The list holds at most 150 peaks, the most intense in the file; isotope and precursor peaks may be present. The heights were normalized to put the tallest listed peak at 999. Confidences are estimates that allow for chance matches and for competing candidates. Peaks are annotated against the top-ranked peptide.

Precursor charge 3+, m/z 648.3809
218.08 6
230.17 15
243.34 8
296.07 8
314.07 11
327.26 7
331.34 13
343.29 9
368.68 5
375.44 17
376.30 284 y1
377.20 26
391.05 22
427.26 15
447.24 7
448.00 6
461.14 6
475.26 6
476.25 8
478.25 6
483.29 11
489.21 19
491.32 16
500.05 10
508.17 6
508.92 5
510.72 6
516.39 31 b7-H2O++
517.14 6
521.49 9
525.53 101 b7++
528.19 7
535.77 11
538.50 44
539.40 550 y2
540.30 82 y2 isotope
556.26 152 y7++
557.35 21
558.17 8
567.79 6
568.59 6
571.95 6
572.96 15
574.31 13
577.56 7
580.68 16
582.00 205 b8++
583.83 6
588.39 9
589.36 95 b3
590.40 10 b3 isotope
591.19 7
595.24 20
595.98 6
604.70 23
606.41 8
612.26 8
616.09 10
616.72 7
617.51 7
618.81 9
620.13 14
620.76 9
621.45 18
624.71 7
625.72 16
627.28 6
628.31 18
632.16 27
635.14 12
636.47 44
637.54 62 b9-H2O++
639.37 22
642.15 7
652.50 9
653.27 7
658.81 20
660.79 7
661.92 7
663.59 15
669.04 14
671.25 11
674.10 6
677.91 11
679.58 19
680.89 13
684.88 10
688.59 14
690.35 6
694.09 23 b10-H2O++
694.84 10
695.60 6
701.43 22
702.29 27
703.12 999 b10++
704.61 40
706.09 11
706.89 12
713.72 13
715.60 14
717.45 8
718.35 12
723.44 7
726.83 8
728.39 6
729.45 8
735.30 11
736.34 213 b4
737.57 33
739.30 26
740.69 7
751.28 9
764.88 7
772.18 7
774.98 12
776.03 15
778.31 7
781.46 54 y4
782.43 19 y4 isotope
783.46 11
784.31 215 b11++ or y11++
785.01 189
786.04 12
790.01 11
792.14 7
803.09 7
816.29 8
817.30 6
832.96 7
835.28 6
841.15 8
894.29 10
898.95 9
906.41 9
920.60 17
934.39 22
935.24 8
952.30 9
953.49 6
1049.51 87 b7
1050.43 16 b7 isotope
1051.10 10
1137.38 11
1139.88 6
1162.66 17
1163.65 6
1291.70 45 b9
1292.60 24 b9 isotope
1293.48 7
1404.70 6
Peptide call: [TMT6plex]-FVIFPTDLEIYK[TMT6plex]
Confidence: confident, 99%
Lower-ranked matches: none in contention
PTMs: a TMT 6/10/11-plex tag on the N-terminus and a TMT 6/10/11-plex tag on K12
Molecular formula: C90[13C]8H149N15[15N]2O23
Calculated mass: 1942.1221 Da
Precursor error: -0.6 ppm
Matched intensity: 66%
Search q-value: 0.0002
Source protein: Protein mono-ADP-ribosyltransferase PARP9 (PARP9, Q8IXQ6)
Measured neutral mass: 1942.121 Da
Stretches of unproven order: F1-I3, T6-D7

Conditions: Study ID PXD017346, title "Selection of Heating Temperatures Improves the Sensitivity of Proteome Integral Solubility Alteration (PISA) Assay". Organism of origin: Homo sapiens. Sample conditions: material: cell line lysate. The digesting enzyme was trypsin. Fragmentation: CID; instrument: Orbitrap Fusion. Fragment masses are of low resolution, good to about 0.5 m/z.